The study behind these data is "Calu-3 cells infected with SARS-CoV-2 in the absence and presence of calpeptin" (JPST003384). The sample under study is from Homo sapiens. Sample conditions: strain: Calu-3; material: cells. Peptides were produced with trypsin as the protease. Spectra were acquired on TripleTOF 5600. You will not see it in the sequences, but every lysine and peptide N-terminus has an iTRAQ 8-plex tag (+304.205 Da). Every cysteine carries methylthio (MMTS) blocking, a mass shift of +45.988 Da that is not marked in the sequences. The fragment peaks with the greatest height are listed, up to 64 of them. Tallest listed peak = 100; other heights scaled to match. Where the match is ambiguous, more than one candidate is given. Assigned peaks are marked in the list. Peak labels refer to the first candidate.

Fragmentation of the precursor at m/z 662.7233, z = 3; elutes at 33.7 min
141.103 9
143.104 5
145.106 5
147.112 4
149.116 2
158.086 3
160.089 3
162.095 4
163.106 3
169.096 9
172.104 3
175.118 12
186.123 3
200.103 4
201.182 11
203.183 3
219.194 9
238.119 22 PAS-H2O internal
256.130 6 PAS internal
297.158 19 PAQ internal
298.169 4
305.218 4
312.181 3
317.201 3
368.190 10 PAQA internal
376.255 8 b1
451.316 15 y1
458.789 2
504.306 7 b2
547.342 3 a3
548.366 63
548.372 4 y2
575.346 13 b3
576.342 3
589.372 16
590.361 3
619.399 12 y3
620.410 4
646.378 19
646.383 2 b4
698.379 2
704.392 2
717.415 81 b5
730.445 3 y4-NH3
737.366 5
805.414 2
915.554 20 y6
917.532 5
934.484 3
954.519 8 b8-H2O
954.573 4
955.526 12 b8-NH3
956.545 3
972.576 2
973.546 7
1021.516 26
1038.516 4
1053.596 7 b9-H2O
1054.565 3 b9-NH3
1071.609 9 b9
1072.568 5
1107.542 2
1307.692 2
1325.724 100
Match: AQAAAPASVPAQAPK
Posterior probability: 99%
Modifications: only the fixed ones
Chemical formula: C74[13C]14H148N24[15N]2O25
Calculated monoisotopic mass: 1985.1519 Da
Mass error: -1.9 ppm
Intensity explained: 40%
Backbone bonds with an ion: 9 of 14
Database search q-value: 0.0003
Protein match: Large ribosomal subunit protein eL29 (RPL29, P47914)
Position in protein: 135-149
Species: Homo sapiens
Order not shown by the fragments: P6-V9, P10-Q12